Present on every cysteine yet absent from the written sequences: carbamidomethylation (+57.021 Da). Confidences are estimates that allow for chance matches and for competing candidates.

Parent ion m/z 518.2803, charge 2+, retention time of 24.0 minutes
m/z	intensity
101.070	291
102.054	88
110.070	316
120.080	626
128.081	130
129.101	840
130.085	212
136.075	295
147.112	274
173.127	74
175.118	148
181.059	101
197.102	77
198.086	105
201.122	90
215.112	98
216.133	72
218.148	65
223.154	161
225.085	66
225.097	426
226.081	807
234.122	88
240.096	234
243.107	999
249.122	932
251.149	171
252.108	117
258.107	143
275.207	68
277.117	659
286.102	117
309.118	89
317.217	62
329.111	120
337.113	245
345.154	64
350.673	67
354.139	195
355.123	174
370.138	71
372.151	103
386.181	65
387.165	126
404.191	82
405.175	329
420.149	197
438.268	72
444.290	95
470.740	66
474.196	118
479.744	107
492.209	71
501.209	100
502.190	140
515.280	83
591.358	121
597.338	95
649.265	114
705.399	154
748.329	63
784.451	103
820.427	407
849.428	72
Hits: {"SKDNFLVGR": 0.90}
Modified residues: none
Monoisotopic mass: 1034.5509 Da
Mass error: -4.7 ppm
Cleavages seen: 5 of 8
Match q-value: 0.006
Organism: Flavobacterium johnsoniae
Residues whose order the peaks leave open: S1-K2, L6-G8
Labelled peaks: 120.080 immonium F | 820.427 y7 | 705.399 y6 | 175.118 y1 | 591.358 y5 | 215.112 y2-NH3 | 444.290 y4 | 216.133 b2

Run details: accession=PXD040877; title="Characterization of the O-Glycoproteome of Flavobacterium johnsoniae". The sample was prepared from Flavobacterium johnsoniae UW101. Digestion protease: trypsin. Spectra from Orbitrap Fusion Lumos.